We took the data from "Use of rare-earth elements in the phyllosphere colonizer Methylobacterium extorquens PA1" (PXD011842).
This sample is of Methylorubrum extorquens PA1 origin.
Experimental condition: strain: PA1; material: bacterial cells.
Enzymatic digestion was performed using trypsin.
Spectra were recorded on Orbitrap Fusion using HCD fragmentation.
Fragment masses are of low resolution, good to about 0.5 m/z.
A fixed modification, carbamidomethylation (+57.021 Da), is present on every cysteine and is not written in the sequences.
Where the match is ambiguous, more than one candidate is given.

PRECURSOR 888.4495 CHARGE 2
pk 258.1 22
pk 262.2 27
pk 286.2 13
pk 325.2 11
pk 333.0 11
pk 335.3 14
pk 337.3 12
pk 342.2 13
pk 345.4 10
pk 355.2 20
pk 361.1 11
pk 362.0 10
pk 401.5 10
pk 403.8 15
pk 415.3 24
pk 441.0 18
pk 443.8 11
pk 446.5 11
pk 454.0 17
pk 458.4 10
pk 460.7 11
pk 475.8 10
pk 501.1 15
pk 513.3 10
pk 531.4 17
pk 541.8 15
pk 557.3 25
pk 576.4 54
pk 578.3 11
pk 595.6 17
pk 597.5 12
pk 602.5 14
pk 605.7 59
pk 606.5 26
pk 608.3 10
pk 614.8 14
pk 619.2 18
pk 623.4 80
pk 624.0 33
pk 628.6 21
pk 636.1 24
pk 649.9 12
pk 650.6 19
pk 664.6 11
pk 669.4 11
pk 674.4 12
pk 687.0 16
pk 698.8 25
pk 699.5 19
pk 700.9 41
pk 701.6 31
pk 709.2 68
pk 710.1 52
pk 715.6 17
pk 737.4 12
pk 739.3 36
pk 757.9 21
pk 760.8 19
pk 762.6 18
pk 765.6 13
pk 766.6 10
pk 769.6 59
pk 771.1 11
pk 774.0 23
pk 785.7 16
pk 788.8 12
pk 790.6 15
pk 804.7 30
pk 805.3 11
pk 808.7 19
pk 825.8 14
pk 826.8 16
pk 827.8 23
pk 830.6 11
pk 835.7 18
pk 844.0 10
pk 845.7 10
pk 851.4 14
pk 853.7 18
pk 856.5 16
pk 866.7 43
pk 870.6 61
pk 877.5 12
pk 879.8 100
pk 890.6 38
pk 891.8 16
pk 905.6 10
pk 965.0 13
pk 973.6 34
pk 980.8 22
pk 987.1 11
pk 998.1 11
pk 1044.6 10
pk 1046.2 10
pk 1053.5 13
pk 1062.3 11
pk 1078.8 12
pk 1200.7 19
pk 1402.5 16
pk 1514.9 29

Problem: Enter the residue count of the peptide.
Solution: 17 residues long.

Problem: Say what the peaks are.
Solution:
y2: 262.2
y5: 576.4
y8: 877.5
b2: 258.1
b4: 458.4
b5: 557.3
b7: 699.5
b12: 1200.7
b15: 1514.9
p-H2O++: 879.8

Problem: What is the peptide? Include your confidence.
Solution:
- TRAEVAALSTAEQGESR	confident

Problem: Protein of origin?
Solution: Chemotaxis protein CheZ (TK0001_5322, A0A2N9AX83), residues 84 to 100 (shared; other genes: 2).